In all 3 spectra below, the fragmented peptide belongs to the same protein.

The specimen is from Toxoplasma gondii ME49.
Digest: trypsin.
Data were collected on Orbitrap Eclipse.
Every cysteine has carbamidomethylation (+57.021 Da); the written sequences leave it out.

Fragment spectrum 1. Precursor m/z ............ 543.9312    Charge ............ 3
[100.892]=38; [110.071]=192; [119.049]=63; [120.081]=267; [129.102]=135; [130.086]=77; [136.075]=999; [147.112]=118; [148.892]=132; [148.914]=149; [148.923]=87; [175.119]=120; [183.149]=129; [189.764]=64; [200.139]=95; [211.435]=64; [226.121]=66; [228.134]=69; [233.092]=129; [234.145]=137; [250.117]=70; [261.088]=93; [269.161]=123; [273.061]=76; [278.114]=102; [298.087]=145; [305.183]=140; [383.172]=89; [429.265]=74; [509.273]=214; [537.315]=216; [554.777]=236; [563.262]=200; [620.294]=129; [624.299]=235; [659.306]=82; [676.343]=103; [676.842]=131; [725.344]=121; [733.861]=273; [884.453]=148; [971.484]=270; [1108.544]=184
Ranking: {"YNLMHSFLDGFASK": "near certain"}
Peak identities: 147.11 y(1) +K, 234.15 y(2) +S, 305.18 y(3) +A, 509.27 y(5) +GF, 624.30 y(6) +D, 884.45 y(8) +FL, 971.48 y(9) +S, 1108.54 y(10) +H, 554.78 y(10)^2, 620.29 y(11)^2 +M, 676.84 y(12)^2 +L, 733.86 y(13)^2 +N, 278.11 b(2) +YN, 129.10 y(1)-H2O, 130.09 y(1)-NH3, 725.34 y(13)-NH3^2, 261.09 b(2)-NH3, 250.12 a(2), 200.14 NL-CO internal, 228.13 NL internal, 110.07 imm(H), 120.08 imm(F), 136.08 imm(Y)

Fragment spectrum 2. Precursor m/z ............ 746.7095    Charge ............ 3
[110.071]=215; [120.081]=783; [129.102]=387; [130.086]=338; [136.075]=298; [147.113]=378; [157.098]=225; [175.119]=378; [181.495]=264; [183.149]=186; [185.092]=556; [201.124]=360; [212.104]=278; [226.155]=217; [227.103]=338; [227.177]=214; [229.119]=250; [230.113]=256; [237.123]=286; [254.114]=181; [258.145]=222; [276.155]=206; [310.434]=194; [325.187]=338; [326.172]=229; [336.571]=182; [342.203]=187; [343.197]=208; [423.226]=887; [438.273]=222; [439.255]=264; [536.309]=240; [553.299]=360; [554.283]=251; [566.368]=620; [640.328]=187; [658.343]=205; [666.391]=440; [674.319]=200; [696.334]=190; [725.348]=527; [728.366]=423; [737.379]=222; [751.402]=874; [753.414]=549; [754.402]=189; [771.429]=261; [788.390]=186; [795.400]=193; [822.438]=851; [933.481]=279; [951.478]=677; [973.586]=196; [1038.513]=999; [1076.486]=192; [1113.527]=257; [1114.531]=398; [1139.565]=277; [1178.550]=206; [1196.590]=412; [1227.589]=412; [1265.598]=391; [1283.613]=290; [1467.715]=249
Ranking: {"QTLLDLSPSSGTSEASQIFEK": "near certain"}
Peak identities: 147.11 y(1) +K, 276.16 y(2) +E, 423.23 y(3) +F, 536.31 y(4) +I, 751.40 y(6) +SQ, 822.44 y(7) +A, 951.48 y(8) +E, 1038.51 y(9) +S, 1139.57 y(10) +T, 1196.59 y(11) +G, 1283.61 y(12) +S, 1467.72 y(14) +PS, 230.11 b(2) +QT, 343.20 b(3) +L, 771.43 b(7), 129.10 y(1)-H2O, 130.09 y(1)-NH3, 258.15 y(2)-H2O, 933.48 y(8)-H2O, 1265.60 y(12)-H2O, 725.35 y(14)-H2O^2, 212.10 b(2)-H2O, 325.19 b(3)-H2O, 326.17 b(3)-NH3, 438.27 b(4)-H2O, 439.26 b(4)-NH3, 553.30 b(5)-H2O, 554.28 b(5)-NH3, 666.39 b(6)-H2O, 753.41 b(7)-H2O, 754.40 b(7)-NH3, 157.10 SP-CO internal, 185.09 SP internal, 201.12 LS internal, 227.18 LL internal, 229.12 LD internal, 342.20 LLD internal, 120.08 imm(F)

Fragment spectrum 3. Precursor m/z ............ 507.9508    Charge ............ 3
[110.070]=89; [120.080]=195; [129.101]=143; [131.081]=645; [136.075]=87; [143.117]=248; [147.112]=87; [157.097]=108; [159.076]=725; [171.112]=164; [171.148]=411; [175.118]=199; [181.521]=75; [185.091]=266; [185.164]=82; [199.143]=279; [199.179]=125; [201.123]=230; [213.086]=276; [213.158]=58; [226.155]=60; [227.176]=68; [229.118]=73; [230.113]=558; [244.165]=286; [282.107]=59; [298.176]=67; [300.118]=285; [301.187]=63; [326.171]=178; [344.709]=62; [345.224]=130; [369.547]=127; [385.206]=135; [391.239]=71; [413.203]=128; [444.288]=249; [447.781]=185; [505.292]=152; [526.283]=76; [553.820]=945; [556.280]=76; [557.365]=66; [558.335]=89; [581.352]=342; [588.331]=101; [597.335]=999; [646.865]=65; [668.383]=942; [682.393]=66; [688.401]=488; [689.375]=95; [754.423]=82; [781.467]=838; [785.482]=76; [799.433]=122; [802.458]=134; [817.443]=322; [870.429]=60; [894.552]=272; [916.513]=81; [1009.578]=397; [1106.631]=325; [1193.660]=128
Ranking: {"SAAVSPDILSHVAVR": "near certain"}
Peak identities: 175.12 y(1) +R, 345.22 y(3) +AV, 444.29 y(4) +V, 581.35 y(5) +H, 668.38 y(6) +S, 781.47 y(7) +L, 391.24 y(7)^2, 894.55 y(8) +I, 447.78 y(8)^2, 1009.58 y(9) +D, 505.29 y(9)^2, 1106.63 y(10) +P, 553.82 y(10)^2, 1193.66 y(11) +S, 597.34 y(11)^2, 646.87 y(12)^2 +V, 682.39 y(13)^2 +A, 159.08 b(2) +SA, 230.11 b(3) +A, 588.33 y(11)-H2O^2, 131.08 a(2), 143.12 AV-CO internal, 157.10 SP-CO internal, 171.11 AV internal, 185.09 SP internal, 199.18 IL-CO internal, 201.12 LS internal, 213.09 PD internal, 227.18 IL internal, 229.12 DI internal, 282.11 SPD-H2O internal, 300.12 SPD internal, 326.17 PDI internal, 413.20 SPDI internal, 526.28 PDILS internal, 110.07 imm(H)

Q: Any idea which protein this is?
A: Alpha-glucan water dikinase 1, putative (TGME49_214260, S8G4I1).